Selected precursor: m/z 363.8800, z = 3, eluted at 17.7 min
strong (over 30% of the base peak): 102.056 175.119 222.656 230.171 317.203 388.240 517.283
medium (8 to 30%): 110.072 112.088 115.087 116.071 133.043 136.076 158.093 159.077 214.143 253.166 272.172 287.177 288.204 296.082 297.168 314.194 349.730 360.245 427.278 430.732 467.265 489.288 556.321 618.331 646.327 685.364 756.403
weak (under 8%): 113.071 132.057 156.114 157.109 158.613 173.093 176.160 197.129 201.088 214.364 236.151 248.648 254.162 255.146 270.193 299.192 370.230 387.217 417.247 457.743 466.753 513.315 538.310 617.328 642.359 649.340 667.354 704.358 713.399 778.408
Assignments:
m/z 102.056: E immonium
m/z 112.088: R-NH3 immonium
m/z 157.109: y1-H2O+
m/z 158.093: y1-NH3+
m/z 173.093: int(AE-CO)
m/z 175.119: y1+
m/z 201.088: int(AE)
m/z 214.143: y3-NH3++
m/z 222.656: y3++
m/z 230.171: cleaved tag
m/z 270.193: int(LR)
m/z 287.177: y4++
m/z 314.194: y2-NH3+
m/z 317.203: b1+
m/z 360.245: a2+
m/z 370.230: b2-H2O+
m/z 387.217: y6++
m/z 388.240: b2+
m/z 427.278: y3-NH3+
m/z 489.288: a3+
m/z 517.283: b3+
m/z 556.321: y4-NH3+
m/z 618.331: a4+
m/z 646.327: b4+
m/z 685.364: y5-NH3+
m/z 756.403: y6-NH3+
Best candidate: (tmt)-SAEELRR (high)
Calculated monoisotopic mass: 1088.6141 Da | Matched intensity: 68% | Source protein: Periaxin (Prx, O55103) | Protein positions: 7-13 | Neutral mass: 1088.618 Da

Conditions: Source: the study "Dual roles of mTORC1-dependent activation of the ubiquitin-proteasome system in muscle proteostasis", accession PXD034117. Taxonomy: Mus musculus. Experimental condition: material: skeletal muscle. Protease used: trypsin. These spectra were measured on Q Exactive HF.